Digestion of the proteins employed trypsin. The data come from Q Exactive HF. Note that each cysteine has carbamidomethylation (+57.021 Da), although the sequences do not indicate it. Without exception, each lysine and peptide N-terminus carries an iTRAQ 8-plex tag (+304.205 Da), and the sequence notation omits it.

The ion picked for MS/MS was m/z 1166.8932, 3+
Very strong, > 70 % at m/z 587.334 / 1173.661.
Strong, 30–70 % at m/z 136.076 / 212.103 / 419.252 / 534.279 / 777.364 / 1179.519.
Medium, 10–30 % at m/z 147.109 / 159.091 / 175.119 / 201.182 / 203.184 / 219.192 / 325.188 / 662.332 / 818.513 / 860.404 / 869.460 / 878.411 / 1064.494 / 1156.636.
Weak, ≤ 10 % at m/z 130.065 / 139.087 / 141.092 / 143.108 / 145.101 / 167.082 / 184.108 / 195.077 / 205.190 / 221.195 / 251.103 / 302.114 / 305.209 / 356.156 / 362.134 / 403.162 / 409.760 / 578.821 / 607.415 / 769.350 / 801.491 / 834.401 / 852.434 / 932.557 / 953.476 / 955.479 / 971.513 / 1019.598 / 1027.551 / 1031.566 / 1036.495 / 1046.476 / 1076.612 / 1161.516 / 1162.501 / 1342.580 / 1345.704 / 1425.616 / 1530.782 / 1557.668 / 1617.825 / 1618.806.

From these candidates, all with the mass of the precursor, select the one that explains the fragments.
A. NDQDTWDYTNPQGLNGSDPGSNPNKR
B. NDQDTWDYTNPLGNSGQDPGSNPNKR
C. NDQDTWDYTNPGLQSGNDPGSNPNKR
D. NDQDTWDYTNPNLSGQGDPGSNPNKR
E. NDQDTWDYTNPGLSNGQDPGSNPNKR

Answer: D (NDQDTWDYTNPNLSGQGDPGSNPNKR). Matched ions (b and y): 19 for A, 19 for B, 19 for C, 22 for D and 19 for E.

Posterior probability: 0.99
Labelled peaks: 136.076 (imm Y), 159.091 (imm W), 175.119 (y1), 184.108 (internal NP-CO), 212.103 (internal NP), 302.114 (internal WD), 325.188 (internal PNL), 356.156 (internal PGSN), 403.162 (internal DTW), 409.760 (y4++), 419.252 (b1), 534.279 (b2), 578.821 (y8-NH3++), 587.334 (y8++), 607.415 (y2), 662.332 (b3), 777.364 (b4), 801.491 (y4-NH3), 818.513 (y4), 860.404 (b5-H2O), 878.411 (b5), 932.557 (y5), 971.513 (y16++), 1019.598 (y6), 1036.495 (a6), 1046.476 (b6-H2O), 1064.494 (b6), 1076.612 (y7), 1156.636 (y8-NH3), 1161.516 (b7-H2O), 1162.501 (b7-NH3), 1173.661 (y8), 1179.519 (b7), 1342.580 (b8), 1345.704 (y10), 1425.616 (b9-H2O), 1530.782 (y12), 1557.668 (b10), 1617.825 (y13)